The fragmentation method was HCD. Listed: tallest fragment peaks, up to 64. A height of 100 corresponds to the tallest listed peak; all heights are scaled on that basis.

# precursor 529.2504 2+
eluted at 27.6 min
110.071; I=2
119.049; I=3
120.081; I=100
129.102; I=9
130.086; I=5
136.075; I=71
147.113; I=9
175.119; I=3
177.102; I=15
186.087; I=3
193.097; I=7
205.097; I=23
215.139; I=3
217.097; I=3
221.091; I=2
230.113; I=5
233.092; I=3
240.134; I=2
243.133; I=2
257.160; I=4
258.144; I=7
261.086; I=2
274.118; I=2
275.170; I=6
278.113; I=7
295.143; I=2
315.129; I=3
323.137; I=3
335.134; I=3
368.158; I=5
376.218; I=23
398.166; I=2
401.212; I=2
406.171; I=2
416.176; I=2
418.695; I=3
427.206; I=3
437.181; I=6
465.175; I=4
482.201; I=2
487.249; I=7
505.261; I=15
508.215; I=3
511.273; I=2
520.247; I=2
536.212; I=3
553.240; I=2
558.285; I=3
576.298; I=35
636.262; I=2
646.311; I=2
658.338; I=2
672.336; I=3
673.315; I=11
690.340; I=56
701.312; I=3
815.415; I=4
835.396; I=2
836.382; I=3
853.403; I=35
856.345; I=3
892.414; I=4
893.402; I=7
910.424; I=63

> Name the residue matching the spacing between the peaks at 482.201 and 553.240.
The gap amounts to 71.039; the matching residue is alanine (A) at residue mass 71.037.

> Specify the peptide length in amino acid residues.
9 amino acid residues.

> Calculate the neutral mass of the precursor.
First m/z − 1.00728, then × 2: 1056.486 Da.

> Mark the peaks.
120.081 = imm. F | 136.075 = imm. Y | 910.424 = y(8) | 690.340 = y(6) | 576.298 = y(5) | 853.403 = y(7) | 376.218 = y(3) | 205.097 = b(2) | 177.102 = a(2) | 505.261 = y(4) | 673.315 = y(6)-NH3 | 147.113 = y(1) | 129.102 = y(1)-H2O | 278.113 = int. YN | 258.144 = y(2)-NH3 | 893.402 = y(8)-NH3 | 193.097 = int. GY-CO | 487.249 = y(4)-H2O | 275.170 = y(2) | 368.158 = b(3) | 130.086 = y(1)-NH3 | 230.113 = int. TQ | 465.175 = b(4)-NH3 | 257.160 = y(2)-H2O | 892.414 = y(8)-H2O | 836.382 = y(7)-NH3 | 427.206 = y(7)++ | 186.087 = int. NA | 536.212 = b(5)-NH3 | 315.129 = int. NAE | 672.336 = y(6)-H2O | 335.134 = int. GYN | 558.285 = y(5)-H2O | 418.695 = y(7)-NH3++ | 482.201 = b(4) | 553.240 = b(5) | 416.176 = int. NAET | 221.091 = int. GY | 520.247 = prec-H2O++ | 406.171 = int. GYNA | 835.396 = y(7)-H2O

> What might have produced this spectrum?
1) FGYNAETQK, secure, 99%

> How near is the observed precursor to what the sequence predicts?
Using the theoretical m/z of 529.2511, one obtains an error of -1.3 ppm.

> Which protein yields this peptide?
Arfaptin-2 (ARFIP2, P53365), residues 182 to 190.

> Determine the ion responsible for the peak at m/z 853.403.
That's y(7) at m/z 853.403, in other words the last 7 residues (YNAETQK), charge 1+.